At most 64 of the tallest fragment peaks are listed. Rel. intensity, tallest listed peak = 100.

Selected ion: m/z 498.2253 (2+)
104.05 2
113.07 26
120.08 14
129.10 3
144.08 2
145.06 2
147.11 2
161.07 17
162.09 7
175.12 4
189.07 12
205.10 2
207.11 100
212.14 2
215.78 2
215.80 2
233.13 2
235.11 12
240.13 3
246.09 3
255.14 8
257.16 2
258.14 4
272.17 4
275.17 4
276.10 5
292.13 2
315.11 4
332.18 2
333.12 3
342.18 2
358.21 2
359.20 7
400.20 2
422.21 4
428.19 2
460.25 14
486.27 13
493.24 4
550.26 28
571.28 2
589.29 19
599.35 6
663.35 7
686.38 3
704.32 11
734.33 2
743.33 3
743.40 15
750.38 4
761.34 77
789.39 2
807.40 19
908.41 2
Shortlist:
* SFGDETSPR, 99%
Formula: C41H62N12O17 | Calculated monoisotopic mass: 994.4356 Da | Bond coverage: 8 of 8 | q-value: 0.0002 | Source protein: glutamate synthase (NADPH) (NAMH_1569, B9L6G9) | Measured neutral mass: 994.436 Da | Residues whose order the peaks leave open: none
Annotated peaks:
m/z 120.08: imm(F)
m/z 175.12: y1+
m/z 205.10: int. FG
m/z 207.11: a2+
m/z 235.11: b2+
m/z 255.14: y2-NH3+
m/z 272.17: y2+
m/z 292.13: b3+
m/z 342.18: y3-NH3+
m/z 359.20: y3+
m/z 460.25: y4+
m/z 571.28: y5-H2O+
m/z 589.29: y5+
m/z 704.32: y6+
m/z 743.33: y7-H2O+
m/z 761.34: y7+
m/z 908.41: y8+
Further peaks fit a co-eluting peptide: GMGSIGAM[Oxidation]QK, 2+, precursor 498.24. Ions: y1+ 147.11, b2+ 189.07, b3+ 246.09, y2+ 275.17, b4+ 333.12, y3+ 422.21, y4+ 493.24, y5+ 550.26, y6+ 663.35, y7+ 750.38, y8+ 807.40

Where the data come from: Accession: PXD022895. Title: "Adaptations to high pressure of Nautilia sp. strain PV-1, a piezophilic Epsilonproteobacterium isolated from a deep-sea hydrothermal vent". This one is from Nautilia sp. PV-1. The study examines how hydrostatic pressure affects protein expression in a piezophilic, thermophilic, chemolithoautotrophic deep-sea vent bacterium. Cells were grown in a high-pressure continuous culture at high pressure (20 MPa) and low pressure, and in low-pressure batch culture, and compared by label-free spectral-counting proteomics with two biological and two technical replicates. The sample: strain: PV-1; material: cells; genome: NZ_CP026530. Proteins were proteolysed with trypsin. The instrument was Q Exactive HF.